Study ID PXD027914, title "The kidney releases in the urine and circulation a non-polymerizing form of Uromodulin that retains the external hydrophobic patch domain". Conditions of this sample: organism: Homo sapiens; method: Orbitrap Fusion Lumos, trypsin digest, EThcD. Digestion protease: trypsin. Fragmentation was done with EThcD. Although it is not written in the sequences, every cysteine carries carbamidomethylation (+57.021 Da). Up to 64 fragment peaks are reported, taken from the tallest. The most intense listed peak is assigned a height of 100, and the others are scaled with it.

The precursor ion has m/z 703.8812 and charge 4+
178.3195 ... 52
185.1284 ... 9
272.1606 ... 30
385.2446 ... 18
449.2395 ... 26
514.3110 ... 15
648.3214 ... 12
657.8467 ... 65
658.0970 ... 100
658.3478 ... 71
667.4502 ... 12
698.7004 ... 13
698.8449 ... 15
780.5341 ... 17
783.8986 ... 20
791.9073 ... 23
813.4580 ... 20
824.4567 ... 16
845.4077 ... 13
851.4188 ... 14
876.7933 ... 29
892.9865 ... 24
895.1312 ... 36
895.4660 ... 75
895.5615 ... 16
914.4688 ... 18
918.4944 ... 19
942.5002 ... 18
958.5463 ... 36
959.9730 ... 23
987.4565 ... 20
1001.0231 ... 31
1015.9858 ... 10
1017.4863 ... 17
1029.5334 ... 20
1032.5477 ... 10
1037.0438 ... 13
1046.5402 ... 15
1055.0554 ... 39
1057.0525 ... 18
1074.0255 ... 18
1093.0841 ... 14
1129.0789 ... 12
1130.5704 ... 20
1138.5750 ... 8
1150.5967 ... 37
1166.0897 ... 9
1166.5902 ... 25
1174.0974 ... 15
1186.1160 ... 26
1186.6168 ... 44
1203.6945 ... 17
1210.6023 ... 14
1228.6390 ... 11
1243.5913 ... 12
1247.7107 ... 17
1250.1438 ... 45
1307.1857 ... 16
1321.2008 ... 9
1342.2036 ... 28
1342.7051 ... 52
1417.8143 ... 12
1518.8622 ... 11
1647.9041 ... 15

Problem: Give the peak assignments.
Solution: b2 185.1284, int GIT 272.1606, z5 514.3110, z12 2+ 648.3214, y25 4+ 657.8467, y25 4+ 13C 658.0970, y25 4+ 13C2 658.3478, c7 667.4502, z13 2+ 698.8449, c8 780.5341, z15 2+ 783.8986, y15 2+ 791.9073, z8 813.4580, c16 2+ 824.4567, y25 3+ 876.7933, c17 2+ 892.9865, c26 3+ 895.1312, c26 3+ 13C 895.4660, c9 895.5615, z9 942.5002, z18 2+ 959.9730, c19 2+ 1001.0231, z19 2+ 1017.4863, z10 1029.5334, z20 2+ 1074.0255, c21 2+ 1093.0841, z21 2+ 1130.5704, y21 2+ 1138.5750, c22 2+ 1150.5967, z22 2+ 1166.0897, z11 1166.5902, y22 2+ 1174.0974, c23 2+ 1186.1160, c23 2+ 13C 1186.6168, c12 1247.7107, c24 2+ 1250.1438, c26 2+ 1342.2036, c26 2+ 13C 1342.7051, c14 1417.8143, c15 1518.8622, c16 1647.9041

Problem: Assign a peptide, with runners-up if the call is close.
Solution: IAPLAALLDQSHGITEHSEALDAQLAK [fairly confident]